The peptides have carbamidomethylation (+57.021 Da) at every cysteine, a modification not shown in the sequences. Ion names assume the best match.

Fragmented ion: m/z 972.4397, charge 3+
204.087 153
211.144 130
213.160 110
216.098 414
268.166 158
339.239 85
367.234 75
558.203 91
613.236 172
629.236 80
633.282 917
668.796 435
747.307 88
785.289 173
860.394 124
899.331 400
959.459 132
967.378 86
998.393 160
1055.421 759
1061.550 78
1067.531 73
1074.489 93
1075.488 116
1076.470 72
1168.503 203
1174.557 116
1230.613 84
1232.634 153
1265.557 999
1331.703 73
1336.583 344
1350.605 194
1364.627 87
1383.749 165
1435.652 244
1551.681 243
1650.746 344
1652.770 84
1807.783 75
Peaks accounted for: y4 at 613.236; y6 +GD at 785.289; y7 +N at 899.331; y8 +V at 998.393; y9 +G at 1055.421; y10 +I at 1168.503; y11 +P at 1265.557; y11++ at 633.282; y12 +V at 1364.627; y23++ at 1350.605; b2 +SQ at 216.098; b9 at 1075.488; b10 +V at 1174.557; b13 +DFD at 1551.681; b14 +V at 1650.746; b17++ +PIG at 959.459; internal-PI at 211.144; internal-LV at 213.160; internal-PIG at 268.166; internal-VPIG at 367.234; internal-PYDAYH at 747.307
Matches:
1. SQPYDAYHLVDFDVPIGVNGDCYDR [0.90]
Elemental formula: C129H183N33O43S | Calculated monoisotopic mass: 2914.2868 Da | Error: +3.6 ppm | Intensity explained: 70% | From protein: Complex I-49kD (PSYICH_LOCUS192, A0A9P0CHT5) | Organism: Psylliodes chrysocephalus | Neutral mass: 2914.297 Da | Order not fixed by the main ion series: S1-Q2, P3-L9, D11-D13, G20-D21, C22-R25

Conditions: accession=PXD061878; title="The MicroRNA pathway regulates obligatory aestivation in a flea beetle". The material is from Psylliodes chrysocephalus. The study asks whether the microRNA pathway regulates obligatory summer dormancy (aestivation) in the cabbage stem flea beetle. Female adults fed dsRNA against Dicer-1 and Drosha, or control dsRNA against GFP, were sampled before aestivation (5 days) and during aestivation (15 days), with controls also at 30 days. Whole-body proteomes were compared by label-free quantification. The sample was digested using trypsin. Instrument: Q Exactive; fragmentation: HCD.